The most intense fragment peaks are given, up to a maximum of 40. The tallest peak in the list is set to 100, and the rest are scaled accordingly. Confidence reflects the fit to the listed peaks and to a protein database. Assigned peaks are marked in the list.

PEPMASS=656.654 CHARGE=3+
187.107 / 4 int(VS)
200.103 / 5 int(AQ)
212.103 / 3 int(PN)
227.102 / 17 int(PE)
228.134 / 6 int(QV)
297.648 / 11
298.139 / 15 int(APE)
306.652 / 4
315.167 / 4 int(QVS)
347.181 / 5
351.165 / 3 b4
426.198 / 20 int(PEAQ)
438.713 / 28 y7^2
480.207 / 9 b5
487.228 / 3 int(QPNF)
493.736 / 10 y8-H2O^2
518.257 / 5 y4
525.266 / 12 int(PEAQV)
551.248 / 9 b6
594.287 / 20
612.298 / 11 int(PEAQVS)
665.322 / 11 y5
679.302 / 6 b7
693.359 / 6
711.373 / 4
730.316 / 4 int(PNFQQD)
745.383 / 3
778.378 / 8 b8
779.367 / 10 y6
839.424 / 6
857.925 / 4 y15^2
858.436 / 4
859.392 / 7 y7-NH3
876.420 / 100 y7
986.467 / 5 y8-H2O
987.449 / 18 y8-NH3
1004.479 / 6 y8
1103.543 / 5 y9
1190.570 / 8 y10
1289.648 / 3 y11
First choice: (pyro)-QAAPEAQVSVQPNFQQDK
Confidence in the match: 99%
Explained intensity: 85%; Backbone bonds with an ion: 12 of 17; Species: Homo sapiens; Neutral mass: 1966.940 Da; Residues the ladder does not order: Q1-A3, Q15-K18

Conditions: organism=Homo sapiens. The study characterises the protein content of microvesicles isolated from pooled human cerebrospinal fluid. Microvesicles from two CSF pools were separated by gel electrophoresis, and gel bands were analysed by high-sensitivity LC-MS/MS. Peptides were fragmented with HCD.